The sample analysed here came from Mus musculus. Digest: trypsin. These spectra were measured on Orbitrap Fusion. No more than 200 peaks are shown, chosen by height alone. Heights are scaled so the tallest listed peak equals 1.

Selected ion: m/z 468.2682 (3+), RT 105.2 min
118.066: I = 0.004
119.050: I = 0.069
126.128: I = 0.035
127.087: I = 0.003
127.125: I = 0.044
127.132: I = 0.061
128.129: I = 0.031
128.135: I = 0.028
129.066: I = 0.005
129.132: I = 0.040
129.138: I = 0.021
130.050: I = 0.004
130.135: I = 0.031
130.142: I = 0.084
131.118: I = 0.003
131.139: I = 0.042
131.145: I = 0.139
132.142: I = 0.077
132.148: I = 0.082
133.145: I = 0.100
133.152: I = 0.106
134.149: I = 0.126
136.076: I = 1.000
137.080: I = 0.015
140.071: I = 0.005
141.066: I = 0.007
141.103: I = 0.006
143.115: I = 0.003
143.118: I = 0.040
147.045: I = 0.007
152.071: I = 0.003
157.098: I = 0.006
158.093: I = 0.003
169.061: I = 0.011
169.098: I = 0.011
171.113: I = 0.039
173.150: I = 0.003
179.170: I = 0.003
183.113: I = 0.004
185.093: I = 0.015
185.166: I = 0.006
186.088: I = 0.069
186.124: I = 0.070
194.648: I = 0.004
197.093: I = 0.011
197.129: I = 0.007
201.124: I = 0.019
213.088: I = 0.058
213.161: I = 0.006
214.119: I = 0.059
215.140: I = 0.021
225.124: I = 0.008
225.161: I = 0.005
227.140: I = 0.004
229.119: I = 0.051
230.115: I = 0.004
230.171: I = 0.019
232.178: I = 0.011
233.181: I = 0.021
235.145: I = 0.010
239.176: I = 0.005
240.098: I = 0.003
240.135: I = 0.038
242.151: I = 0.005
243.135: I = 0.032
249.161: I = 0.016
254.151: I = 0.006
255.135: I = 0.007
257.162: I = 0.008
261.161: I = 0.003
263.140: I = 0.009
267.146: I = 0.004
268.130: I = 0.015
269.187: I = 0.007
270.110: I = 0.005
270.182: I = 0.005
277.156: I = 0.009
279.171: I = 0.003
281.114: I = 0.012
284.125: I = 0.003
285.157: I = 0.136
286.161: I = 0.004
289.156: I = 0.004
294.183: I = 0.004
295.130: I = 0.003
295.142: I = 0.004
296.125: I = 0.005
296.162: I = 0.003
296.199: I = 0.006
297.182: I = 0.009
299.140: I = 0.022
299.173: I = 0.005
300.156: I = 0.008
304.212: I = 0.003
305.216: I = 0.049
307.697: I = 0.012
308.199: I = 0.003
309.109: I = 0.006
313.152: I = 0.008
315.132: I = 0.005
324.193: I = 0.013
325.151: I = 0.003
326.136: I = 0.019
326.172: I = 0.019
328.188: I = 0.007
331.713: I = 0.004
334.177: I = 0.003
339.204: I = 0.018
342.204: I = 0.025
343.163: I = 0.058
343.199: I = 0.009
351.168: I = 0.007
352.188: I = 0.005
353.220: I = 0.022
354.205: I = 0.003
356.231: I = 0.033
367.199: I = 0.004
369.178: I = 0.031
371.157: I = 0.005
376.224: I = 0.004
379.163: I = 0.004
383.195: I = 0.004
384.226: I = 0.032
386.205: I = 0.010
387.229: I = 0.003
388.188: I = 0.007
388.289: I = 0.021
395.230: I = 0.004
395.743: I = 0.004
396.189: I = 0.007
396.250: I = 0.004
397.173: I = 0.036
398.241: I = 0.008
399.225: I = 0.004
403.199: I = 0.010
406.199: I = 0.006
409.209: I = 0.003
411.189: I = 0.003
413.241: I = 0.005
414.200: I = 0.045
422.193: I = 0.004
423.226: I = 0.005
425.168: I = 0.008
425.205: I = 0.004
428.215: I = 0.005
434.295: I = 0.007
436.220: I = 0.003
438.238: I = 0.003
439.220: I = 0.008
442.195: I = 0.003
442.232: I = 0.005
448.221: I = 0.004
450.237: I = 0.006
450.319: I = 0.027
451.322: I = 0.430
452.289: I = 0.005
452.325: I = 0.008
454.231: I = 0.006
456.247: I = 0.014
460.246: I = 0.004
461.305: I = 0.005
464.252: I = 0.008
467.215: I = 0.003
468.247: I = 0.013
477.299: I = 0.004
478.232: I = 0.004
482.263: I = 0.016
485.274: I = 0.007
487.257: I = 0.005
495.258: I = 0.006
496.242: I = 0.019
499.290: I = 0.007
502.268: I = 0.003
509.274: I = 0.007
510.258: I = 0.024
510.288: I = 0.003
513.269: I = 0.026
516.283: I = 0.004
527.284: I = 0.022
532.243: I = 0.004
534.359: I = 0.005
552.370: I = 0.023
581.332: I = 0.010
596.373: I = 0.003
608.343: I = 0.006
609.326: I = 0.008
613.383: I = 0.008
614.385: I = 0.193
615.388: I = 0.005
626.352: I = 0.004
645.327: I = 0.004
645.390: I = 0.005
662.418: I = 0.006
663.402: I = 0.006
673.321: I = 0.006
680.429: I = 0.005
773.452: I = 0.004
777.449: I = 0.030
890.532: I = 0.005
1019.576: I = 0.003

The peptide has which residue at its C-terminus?
K, that is, lysine.

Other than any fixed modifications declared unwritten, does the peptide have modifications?
Yes, this peptide has a TMTpro tag on K9.

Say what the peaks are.
reporter ion 126.13, reporter ion 127.13, reporter ion 127.13, reporter ion 128.13, reporter ion 128.14, reporter ion 129.13, reporter ion 129.14, reporter ion 130.14, reporter ion 130.14, reporter ion 131.14, reporter ion 131.15, reporter ion 132.14, reporter ion 132.15, reporter ion 133.15, reporter ion 133.15, reporter ion 134.15, imm. Y 136.08, imm. Y isotope 137.08, a2 143.12, int(AN-CO) 158.09, b2 171.11, int(AN) 186.09, int(NV-CO) 186.12, int(VE-CO) 201.12, int(NV) 214.12, int(EL-CO) 215.14, int(EL-H2O) 225.12, int(VE) 229.12, int(EL) 243.14, int(LY-CO) 249.16, a3 257.16, b3-H2O 267.15, b3-NH3 268.13, int(LY) 277.16, b3 285.16, b3 isotope 286.16, tag ion 305.22, y2++ 307.70, y2++ isotope 308.20, int(VEL-H2O) 324.19, int(NVE-H2O) 325.15, int(VEL) 342.20, int(NVE) 343.16, a4 356.23, b4-NH3 367.20, b4 384.23, int(ELY-H2O) 388.19, int(ELY) 406.20, int(ANVE) 414.20, y1-NH3 434.30, y1 451.32, y1 isotope 452.33, int(NVEL) 456.25, a5 485.27, b5-H2O 495.26, b5-NH3 496.24, y5++ 510.29, b5 513.27, y2-H2O 596.37, b6-H2O 608.34, b6-NH3 609.33, y2 614.39, y2 isotope 615.39, b6 626.35, y3 777.45, y4 890.53, y5 1019.58

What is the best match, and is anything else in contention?
VANVELYYK(+304.21)
Assignment confidence: 99%
Also possible: none

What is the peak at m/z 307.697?
That peak, m/z 307.697, is y2++: the last 2 residues (YK), charge 2+.

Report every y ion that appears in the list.
y1, y2, y3, y4 and y5.